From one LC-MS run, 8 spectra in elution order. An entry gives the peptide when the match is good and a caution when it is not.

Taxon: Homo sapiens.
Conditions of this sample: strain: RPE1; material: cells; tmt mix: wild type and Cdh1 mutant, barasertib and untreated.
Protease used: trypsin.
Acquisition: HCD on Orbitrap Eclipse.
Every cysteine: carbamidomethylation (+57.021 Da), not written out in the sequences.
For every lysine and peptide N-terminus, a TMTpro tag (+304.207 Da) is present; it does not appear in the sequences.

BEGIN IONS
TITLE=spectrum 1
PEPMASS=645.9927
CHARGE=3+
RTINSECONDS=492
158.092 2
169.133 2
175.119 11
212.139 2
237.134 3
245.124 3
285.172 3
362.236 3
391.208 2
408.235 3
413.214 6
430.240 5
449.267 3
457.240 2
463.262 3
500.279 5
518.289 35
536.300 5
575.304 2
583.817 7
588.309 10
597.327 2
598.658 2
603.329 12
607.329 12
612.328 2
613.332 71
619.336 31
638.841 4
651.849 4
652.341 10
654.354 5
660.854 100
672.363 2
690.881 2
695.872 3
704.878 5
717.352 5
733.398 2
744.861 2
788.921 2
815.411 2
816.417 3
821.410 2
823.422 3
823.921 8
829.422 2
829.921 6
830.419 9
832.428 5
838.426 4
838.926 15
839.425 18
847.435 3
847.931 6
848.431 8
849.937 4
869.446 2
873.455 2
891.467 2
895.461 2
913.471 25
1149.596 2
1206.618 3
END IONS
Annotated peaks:
y_1	175.119
y_4	430.240
y_6	588.309
y_7	717.352
y_8	816.417
y_9	913.471
y_9^2+	457.240
y_11^2+	583.817
y_12^2+	612.328
y_13^2+	660.854
b_1	362.236
b_2	449.267
y_1-NH3	158.092
y_2-NH3	245.124
y_4-NH3	413.214
y_9-H2O	895.461
y_11-NH3	1149.596
y_11-NH3^2+	575.304
y_12-NH3	1206.618
y_13-H2O^2+	651.849
y_13-NH3^2+	652.341
b_3-H3PO4	518.289
b_5-H3PO4	672.363
b_7-H3PO4^2+	463.262
b_11-H3PO4^2+	654.354
b_12-H3PO4^2+	704.878
b_12-H2O^2+	744.861
b_14-H3PO4^2+	788.921
precursor-H3PO4^3+	613.332
int. PGPR	408.235
Rank 1: GSS(+79.97)PGPRPVEGTPASR, 0.99

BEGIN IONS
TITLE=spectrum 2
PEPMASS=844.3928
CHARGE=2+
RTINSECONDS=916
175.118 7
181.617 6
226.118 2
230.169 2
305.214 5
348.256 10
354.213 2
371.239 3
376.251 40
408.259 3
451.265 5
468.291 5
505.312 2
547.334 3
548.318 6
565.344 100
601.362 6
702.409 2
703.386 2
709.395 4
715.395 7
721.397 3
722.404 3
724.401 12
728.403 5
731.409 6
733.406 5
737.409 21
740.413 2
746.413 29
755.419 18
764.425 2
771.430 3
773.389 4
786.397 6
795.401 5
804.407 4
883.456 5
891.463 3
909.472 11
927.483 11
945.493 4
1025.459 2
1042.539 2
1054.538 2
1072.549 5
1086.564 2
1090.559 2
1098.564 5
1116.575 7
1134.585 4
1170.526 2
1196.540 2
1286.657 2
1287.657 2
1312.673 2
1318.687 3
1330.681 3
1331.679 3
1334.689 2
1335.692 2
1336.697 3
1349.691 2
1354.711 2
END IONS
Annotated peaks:
y_1	175.118
y_3	371.239
y_4	468.291
y_5	565.344
b_1	376.251
b_3	601.362
b_4	702.409
y_3-NH3	354.213
y_4-NH3	451.265
y_5-NH3	548.318
y_7-H3PO4	721.397
b_5-H3PO4	771.430
b_7-H3PO4	1025.459
a_1	348.256
precursor-H3PO4^2+	795.401
int. PQ	226.118
tag ion	305.214
Rank 1: APQTS(+79.97)SS(+79.97)PPPVR, 0.85; else APQTS(+79.97)S(+79.97)SPPPVR, 0.10

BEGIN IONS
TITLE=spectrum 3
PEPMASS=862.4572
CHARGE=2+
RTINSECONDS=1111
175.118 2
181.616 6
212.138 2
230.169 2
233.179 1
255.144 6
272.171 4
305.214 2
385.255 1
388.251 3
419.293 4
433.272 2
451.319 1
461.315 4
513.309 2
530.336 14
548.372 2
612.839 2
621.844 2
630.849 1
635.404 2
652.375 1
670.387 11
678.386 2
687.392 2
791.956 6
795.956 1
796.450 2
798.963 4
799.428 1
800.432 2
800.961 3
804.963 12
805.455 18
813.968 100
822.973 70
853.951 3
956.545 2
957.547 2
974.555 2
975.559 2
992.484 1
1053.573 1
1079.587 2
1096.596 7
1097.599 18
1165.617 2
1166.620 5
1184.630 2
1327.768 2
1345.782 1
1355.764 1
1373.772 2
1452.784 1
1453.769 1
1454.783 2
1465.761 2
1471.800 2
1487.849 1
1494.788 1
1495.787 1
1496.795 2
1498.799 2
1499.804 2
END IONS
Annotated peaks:
y_1	175.118
y_2	272.171
y_3	385.255
y_6	670.387
y_7	799.428
y_10	1096.596
b_1	461.315
y_2-NH3	255.144
y_6-H2O	652.375
y_11-H3PO4	1165.617
b_2-H3PO4	530.336
b_6-H3PO4	956.545
tag ion	305.214
b_6-H3PO4 M+1	957.547
Rank 1: RS(+79.97)PTVEPSTLPR, 0.99

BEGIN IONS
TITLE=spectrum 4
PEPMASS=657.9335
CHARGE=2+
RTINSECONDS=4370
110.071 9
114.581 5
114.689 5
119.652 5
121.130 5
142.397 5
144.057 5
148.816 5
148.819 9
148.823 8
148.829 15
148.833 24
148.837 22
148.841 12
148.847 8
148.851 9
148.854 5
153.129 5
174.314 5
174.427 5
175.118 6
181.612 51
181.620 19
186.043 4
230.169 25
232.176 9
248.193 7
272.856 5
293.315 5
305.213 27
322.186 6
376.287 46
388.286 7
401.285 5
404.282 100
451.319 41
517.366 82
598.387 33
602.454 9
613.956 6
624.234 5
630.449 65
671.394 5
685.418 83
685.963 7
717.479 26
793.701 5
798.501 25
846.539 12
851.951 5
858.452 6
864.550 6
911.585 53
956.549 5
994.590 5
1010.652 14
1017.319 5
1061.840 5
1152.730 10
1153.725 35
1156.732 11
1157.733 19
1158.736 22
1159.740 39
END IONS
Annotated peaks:
y_1	175.118
y_7	798.501
y_8	911.585
b_1	404.282
b_2	517.366
a_1	376.287
tag ion	305.213
Rank 1: VIVGTIRPR, 0.75

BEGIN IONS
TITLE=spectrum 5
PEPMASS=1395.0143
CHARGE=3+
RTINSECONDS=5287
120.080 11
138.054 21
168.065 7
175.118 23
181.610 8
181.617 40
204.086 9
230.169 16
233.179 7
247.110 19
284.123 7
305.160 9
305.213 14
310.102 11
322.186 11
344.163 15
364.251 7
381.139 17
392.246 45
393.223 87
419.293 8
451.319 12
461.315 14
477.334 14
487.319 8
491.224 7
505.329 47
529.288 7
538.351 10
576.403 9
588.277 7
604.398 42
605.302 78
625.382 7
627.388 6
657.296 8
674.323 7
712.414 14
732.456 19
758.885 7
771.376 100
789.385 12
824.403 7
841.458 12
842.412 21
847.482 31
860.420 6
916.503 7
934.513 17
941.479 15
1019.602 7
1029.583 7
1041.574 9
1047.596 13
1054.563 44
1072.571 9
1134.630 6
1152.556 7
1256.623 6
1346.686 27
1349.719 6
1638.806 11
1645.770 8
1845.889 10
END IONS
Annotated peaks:
y_1	451.319
y_2	538.351
y_3	625.382
y_4	712.414
y_5	841.458
y_7	1041.574
b_1	461.315
b_3-H3PO4	627.388
b_7-H3PO4^2+	529.288
b_12-H3PO4^2+	758.885
immonium F	120.080
tag ion	305.213
Rank 1: RPS(+79.97)QSSQVSEGSLSSFTFPLSGSSTSESLESSSK, 0.30; else RPSQSS(+79.97)QVSEGSLSSFTFPLSGSSTSESLESSSK, 0.25; else RPSQS(+79.97)SQVSEGSLSSFTFPLSGSSTSESLESSSK, 0.20; else RPSQSSQVSEGS(+79.97)LSSFTFPLSGSSTSESLESSSK, 0.05

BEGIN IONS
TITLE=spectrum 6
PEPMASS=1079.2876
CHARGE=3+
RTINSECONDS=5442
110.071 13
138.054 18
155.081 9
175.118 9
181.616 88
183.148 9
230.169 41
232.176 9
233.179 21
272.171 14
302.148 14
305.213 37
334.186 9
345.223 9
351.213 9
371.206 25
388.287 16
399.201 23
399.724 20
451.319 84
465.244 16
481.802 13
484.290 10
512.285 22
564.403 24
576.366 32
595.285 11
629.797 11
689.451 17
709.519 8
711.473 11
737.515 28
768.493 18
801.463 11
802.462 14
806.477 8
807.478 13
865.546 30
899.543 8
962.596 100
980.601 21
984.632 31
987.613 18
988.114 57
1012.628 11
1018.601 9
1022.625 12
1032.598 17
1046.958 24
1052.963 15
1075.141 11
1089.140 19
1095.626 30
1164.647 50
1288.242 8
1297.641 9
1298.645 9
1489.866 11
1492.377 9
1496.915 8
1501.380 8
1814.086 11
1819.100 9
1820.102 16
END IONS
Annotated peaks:
y_1	451.319
y_2	564.403
y_3	711.473
y_4	768.493
y_5	865.546
y_6	962.596
y_6^2+	481.802
y_16^2+	987.613
b_1	737.515
b_3	980.601
b_4	1095.626
b_5-H3PO4	1164.647
a_1	709.519
int. PGF	302.148
int. PPR	351.213
int. PPGF	399.201
int. PPGFI	512.285
tag ion	305.213
Rank 1: KQDDS(+79.97)PPRPIIGPALPPGFIK, 0.99

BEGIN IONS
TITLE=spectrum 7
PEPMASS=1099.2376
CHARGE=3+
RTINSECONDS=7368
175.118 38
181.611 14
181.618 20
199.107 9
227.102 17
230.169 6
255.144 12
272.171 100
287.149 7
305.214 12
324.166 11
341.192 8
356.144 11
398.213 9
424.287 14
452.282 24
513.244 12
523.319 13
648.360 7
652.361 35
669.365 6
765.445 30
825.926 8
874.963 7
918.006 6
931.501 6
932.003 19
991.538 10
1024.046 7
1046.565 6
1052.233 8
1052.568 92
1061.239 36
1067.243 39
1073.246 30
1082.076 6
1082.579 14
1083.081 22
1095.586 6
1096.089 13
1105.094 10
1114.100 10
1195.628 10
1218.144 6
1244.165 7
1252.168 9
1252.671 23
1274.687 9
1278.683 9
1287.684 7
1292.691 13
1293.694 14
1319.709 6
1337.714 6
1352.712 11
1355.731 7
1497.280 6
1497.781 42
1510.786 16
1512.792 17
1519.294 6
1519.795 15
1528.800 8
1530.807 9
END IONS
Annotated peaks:
y_1	175.118
y_2	272.171
b_1	452.282
b_2	523.319
b_3	652.361
b_4	765.445
b_6	991.538
b_12^2+	874.963
b_13^2+	931.501
y_2-NH3	255.144
y_3-H3PO4	341.192
a_1	424.287
int. PEE	356.144
tag ion	305.214
Rank 1: FAELPEFRPEEVLPSPTLQSLATS(+79.97)PR, 0.75; else FAELPEFRPEEVLPSPTLQS(+79.97)LATSPR, 0.05

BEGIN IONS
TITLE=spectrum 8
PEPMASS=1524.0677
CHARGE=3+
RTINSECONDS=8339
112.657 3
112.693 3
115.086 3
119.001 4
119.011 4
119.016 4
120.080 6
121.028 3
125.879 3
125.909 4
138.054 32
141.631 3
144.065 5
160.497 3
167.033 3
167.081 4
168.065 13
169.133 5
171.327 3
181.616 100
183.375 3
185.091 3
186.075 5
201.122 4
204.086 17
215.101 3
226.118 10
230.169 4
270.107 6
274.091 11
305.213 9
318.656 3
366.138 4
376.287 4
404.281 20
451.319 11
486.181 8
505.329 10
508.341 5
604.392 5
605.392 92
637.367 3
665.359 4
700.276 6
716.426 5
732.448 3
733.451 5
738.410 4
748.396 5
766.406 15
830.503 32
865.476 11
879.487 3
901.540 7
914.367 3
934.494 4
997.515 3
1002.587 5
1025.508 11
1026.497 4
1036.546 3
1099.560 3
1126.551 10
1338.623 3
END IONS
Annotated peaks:
y_1	451.319
y_2	508.341
y_3	605.392
y_4	733.451
y_5	830.503
y_6	901.540
y_7	1002.587
b_1	404.281
b_2	505.329
b_3	665.359
b_4	766.406
b_5	865.476
b_6	1025.508
b_7	1126.551
b_9	1338.623
y_4-NH3	716.426
b_4-H2O	748.396
a_1	376.287
a_3	637.367
a_4	738.410
a_6	997.515
int. TV	201.122
int. VD	215.101
int. PQ	226.118
int. PDG	270.107
int. PDGSE	486.181
immonium F	120.080
tag ion	305.213
Rank 1: VTCTVCTPDGSEVDVDVVENEDGTFDIFYTAPQPGK, 0.90